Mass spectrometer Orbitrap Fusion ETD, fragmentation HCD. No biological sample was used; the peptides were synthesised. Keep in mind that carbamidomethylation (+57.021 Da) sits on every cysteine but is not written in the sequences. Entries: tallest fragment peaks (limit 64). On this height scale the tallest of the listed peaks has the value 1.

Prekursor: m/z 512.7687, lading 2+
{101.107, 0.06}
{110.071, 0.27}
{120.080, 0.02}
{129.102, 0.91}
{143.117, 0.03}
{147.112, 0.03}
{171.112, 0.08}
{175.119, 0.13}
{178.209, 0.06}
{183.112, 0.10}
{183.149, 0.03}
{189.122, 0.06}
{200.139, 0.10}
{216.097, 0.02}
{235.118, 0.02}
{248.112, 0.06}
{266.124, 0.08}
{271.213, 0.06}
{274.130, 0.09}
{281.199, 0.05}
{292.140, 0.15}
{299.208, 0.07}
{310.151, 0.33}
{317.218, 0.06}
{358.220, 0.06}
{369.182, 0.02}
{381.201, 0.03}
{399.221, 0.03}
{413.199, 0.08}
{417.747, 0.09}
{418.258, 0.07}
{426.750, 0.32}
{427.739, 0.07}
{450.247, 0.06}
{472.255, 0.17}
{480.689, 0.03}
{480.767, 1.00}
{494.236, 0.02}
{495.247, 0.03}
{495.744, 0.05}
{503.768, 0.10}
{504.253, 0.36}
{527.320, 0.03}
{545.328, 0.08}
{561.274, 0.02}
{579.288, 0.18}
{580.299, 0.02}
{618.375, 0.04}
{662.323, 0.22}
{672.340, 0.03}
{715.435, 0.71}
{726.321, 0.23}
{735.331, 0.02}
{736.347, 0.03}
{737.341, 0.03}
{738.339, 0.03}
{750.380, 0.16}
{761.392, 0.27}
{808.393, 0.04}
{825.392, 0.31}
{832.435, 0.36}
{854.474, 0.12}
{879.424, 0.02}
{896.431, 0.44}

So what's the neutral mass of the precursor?
Taking the proton mass 1.00728 off the m/z and then multiplying by 2 gives 1023.523 Da.

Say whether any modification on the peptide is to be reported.
Yes, the peptide bears oxidation on M4.

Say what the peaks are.
- 480.767: precursor-CH4SO^2
- 896.431: y7
- 504.253: precursor-NH3^2
- 832.435: y7-CH4SO
- 825.392: y6
- 761.392: y6-CH4SO
- 726.321: y5
- 662.323: y5-CH4SO
- 579.288: y4
- 175.119: y1
- 200.139: b2
- 183.112: b2-NH3
- 413.199: y6^2
- 299.208: b3
- 101.107: a1
- 450.247: y3
- 271.213: a3
- 281.199: b3-H2O
- 381.201: y6-CH4SO^2
- 120.080: imm F
- 561.274: y4-H2O

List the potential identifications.
  KAVM(+15.99)EQFR (99%)

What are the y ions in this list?
y1, y3, y4, y5, y6 and y7.

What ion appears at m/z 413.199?
The m/z 413.199 peak is y6^2, meaning the last 6 residues (VMEQFR), charge 2+.

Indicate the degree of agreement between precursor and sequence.
Error +5.6 ppm vs. calculated m/z 512.7659.